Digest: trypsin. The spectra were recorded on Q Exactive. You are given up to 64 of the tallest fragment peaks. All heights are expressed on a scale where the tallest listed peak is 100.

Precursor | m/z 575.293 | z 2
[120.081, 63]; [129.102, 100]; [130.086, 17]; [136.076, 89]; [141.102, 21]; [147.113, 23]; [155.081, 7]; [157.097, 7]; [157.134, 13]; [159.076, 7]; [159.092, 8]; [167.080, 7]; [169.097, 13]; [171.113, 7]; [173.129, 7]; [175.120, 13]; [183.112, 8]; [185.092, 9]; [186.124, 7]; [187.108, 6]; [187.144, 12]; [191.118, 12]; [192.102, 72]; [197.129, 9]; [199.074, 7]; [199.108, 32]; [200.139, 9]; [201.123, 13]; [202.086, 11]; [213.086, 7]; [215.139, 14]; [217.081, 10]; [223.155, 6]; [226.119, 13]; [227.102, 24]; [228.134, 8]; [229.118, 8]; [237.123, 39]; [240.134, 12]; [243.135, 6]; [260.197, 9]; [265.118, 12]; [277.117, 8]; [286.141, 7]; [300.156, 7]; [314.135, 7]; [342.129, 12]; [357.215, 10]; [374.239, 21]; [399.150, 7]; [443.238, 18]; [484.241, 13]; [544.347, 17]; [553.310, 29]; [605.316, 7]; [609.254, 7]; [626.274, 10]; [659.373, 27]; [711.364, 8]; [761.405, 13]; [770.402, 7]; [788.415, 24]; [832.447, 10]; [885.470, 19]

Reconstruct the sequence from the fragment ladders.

Precursor m/z = 575.293, charge = 2+, neutral mass = 1148.571 Da.

For the y series, read from the C-terminus and start from water plus a proton (19.018):
y1 147.113: +128.095 = K
y2 260.197: +113.084 = L/I
y3 374.239: +114.042 = N
y5 544.347: +170.108 = a gap that could be A + V, or G + L/I
y6 659.373: +115.026 = D
y7 788.415: +129.042 = E
y8 885.470: +97.055 = P
From: last y ion; to: whole peptide (MH+); difference: 264.11 = a gap that could be T + Y

Partial sequence: [gap 264.11]PED[gap 170.108]NLK. L stands for leucine or isoleucine, which have the same mass.

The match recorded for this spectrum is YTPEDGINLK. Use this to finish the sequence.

- YT: calculated 264.111, observed 264.11
- GI: calculated 170.106, observed 170.108
Whole peptide: calculated 1148.571 Da, measured 1148.571.

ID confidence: 0.99
Assignments:
129.102 y1-H2O
130.086 y1-NH3
136.076 immonium Y
147.113 y1
237.123 a2
260.197 y2
265.118 b2
286.141 DGI internal
342.129 PED internal
357.215 y3-NH3
374.239 y3
399.150 PEDG internal
443.238 y8 2+
544.347 y5
626.274 PEDGIN internal
659.373 y6
770.402 y7-H2O
788.415 y7
885.470 y8